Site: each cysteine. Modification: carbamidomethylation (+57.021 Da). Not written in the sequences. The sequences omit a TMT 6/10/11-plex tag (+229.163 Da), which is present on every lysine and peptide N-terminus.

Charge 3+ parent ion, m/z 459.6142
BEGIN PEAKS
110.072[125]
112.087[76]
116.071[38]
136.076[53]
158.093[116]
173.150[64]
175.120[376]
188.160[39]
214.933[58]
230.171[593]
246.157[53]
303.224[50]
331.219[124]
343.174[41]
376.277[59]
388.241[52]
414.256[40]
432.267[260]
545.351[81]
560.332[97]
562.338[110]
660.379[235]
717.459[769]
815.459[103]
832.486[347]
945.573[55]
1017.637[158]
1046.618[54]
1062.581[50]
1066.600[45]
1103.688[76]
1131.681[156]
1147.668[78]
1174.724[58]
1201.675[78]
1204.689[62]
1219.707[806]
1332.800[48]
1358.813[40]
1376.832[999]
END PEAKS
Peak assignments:
| m/z | ion |
|---|---|
| 112.087 | immonium R-NH3 |
| 158.093 | y1-NH3 |
| 175.120 | y1 |
| 230.171 | tag ion |
| 246.157 | y2 |
| 303.224 | a1 |
| 331.219 | b1 |
| 343.174 | y3-NH3 |
| 414.256 | b2-H2O |
| 432.267 | b2 |
| 545.351 | b3 |
| 660.379 | b4 |
| 717.459 | y4 |
| 815.459 | y5-NH3 |
| 832.486 | y5 |
| 945.573 | y6 |
| 1017.637 | b5 |
| 1046.618 | y7 |
| 1103.688 | a6 |
| 1131.681 | b6 |
| 1376.832 | prec |
Proposed peptides: {"TTIN(+0.98)KNAR": 0.99}
Elemental formula: C53[13C]8H107N15[15N]2O18; Calculated monoisotopic mass: 1375.8189 Da; Species: Homo sapiens; Measured neutral mass: 1375.821 Da

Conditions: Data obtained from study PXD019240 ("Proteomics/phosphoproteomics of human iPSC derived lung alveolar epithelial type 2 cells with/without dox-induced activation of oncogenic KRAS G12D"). The sample was obtained from Homo sapiens. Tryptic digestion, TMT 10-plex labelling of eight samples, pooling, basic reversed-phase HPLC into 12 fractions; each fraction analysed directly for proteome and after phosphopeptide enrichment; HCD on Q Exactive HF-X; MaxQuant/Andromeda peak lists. The sample: strain: iPSC line with NKX2-1 GFP and SFTPC tdTomato reporters; material: iPSC-derived alveolar epithelial type 2 cells; genotype: doxycycline-inducible KRAS G12D in AAVS1; extract: whole proteome; tmt mix: doxycycline vs vehicle. Protein digestion was performed with trypsin. What were the spectra measured on? Q Exactive HF-X. Processing: isotope clusters collapsed and converted to charge 1; other peaks left as measured.